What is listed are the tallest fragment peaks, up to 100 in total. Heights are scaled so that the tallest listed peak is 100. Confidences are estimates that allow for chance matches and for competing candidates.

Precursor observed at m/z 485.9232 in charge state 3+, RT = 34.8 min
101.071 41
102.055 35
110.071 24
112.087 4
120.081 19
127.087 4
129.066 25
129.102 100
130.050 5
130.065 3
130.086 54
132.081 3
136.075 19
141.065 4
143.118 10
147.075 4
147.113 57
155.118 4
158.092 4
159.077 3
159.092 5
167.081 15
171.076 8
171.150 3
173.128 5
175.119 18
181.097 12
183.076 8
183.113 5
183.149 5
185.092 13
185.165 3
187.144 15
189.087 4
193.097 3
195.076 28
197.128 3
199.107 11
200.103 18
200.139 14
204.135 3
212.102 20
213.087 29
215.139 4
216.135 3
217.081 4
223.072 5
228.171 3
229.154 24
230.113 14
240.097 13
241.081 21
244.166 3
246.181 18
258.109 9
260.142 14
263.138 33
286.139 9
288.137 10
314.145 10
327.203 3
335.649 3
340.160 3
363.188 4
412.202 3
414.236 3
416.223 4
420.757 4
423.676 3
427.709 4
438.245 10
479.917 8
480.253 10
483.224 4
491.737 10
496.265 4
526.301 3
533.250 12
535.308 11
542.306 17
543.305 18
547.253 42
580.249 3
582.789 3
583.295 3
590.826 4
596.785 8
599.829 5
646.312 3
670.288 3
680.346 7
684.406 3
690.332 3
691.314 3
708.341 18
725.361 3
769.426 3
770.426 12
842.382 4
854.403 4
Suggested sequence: QEETQRPNQVVK
Assignment confidence: 0.99
Calculated mass: 1454.7478 Da
Share of listed intensity explained: 45%
Bond coverage: 7 of 11
Fragment annotation:
129.102: y1-H2O
147.113: y1
130.086: y1-NH3
547.253: b9-H2O++
101.071: a1
102.055: immonium E
229.154: y2-NH3
241.081: b2-NH3
246.181: y2
230.113: a2
240.097: b2-H2O
535.308: y9++
480.253: precursor-NH3+++
258.109: b2
479.917: precursor-H2O+++
596.785: b10-H2O++
173.128: y3++
599.829: y10++
483.224: b8-H2O++
590.826: y10-H2O++
496.265: internal QRPN
420.757: y7++
112.087: immonium R-NH3
340.160: internal PNQ
684.406: y6
228.171: y2-H2O
327.203: internal QVV
526.301: y9-H2O++

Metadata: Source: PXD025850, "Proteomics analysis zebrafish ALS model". Sample source (organism): Danio rerio. Proteolysis was carried out with trypsin. What were the spectra measured on? Q Exactive.